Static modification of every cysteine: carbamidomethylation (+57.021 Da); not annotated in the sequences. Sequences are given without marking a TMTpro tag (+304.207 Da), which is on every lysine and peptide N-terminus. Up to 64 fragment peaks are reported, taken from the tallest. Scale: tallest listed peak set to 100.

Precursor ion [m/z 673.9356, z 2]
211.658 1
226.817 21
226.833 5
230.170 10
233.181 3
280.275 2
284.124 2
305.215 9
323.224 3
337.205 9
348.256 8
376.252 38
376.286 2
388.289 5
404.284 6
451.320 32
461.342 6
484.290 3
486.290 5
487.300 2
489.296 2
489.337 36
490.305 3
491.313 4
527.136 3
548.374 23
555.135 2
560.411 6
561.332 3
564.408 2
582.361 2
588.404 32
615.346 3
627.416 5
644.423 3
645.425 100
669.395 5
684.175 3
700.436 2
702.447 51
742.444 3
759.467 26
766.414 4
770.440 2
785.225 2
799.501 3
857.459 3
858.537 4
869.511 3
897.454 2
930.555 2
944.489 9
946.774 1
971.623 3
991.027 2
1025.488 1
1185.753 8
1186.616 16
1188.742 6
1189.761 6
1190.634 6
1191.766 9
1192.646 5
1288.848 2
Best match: ALVNPPK
Confidence: 99%
Elemental formula: C50[13C]14H109N11[15N]4O15 | Theoretical neutral mass: 1345.8579 Da | Precursor error: -0.9 ppm | Explained intensity: 65% | Order not shown by the fragments: none
Ion assignments: {"645.425": "y3", "702.447": "b4", "376.252": "b1", "489.337": "b2", "451.320": "y1", "588.404": "b3", "759.467": "y4", "548.374": "y2", "305.215": "intact tag", "348.256": "a1", "461.342": "a2", "560.411": "a3", "627.416": "y3-H2O", "858.537": "y5", "742.444": "y4-NH3", "799.501": "b5", "971.623": "y6"}
Apparently also in the isolation window: VSGMSMK (2+, m/z 674.38): b2 491.313, y2 582.361, y3 669.395, b5 766.414, y5 857.459, b6 897.454, y6 944.489

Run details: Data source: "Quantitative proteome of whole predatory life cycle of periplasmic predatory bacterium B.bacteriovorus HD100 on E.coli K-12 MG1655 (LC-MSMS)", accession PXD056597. The sample material stems from Bdellovibrio bacteriovorus HD100. Sample conditions: strain: HD100 and K-12 MG1655; material: cell pellet; genotype: wild type; medium: Ca/HEPES buffer. Proteolytic enzyme: trypsin. MS/MS acquired on Orbitrap Fusion Lumos.